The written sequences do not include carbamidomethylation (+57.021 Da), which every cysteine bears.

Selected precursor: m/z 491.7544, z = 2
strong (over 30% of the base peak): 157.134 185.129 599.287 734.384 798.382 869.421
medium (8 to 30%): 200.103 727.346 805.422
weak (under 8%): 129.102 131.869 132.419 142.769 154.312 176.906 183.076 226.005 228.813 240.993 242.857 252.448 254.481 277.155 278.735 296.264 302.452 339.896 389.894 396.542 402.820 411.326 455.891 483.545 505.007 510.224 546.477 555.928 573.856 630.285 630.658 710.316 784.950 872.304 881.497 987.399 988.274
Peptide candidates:
- IAAQAM(ox)AYK, near certain, 98%
Calculated mass: 981.4954 Da
Precursor mass error: -1.1 ppm
Matched intensity: 68%
Bonds covered: 4 of 8
From protein: Carbon monoxide dehydrogenase/acetyl-CoA synthase small subunit (acsD, A0A916KM58)
Location: 166-174
Neutral mass: 981.494 Da
Residues the ladder does not order: A5-K9
Marked peaks: 599.287 (y5) | 727.346 (y6) | 798.382 (y7) | 869.421 (y8) | 185.129 (b2) | 129.102 (y1-H2O) | 710.316 (y6-NH3) | 734.384 (y7-CH4SO) | 805.422 (y8-CH4SO) | 157.134 (a2) | 200.103 (int. AQ)

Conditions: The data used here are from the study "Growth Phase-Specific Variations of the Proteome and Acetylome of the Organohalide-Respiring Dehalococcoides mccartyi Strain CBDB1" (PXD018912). The analysed material came from Dehalococcoides mccartyi CBDB1. Conditions of this sample: strain: CBDB1; material: cells; medium: carbonate-buffered synthetic medium with acetate, hydrogen and 1,2,3-trichlorobenzene. Cleavage enzyme: trypsin.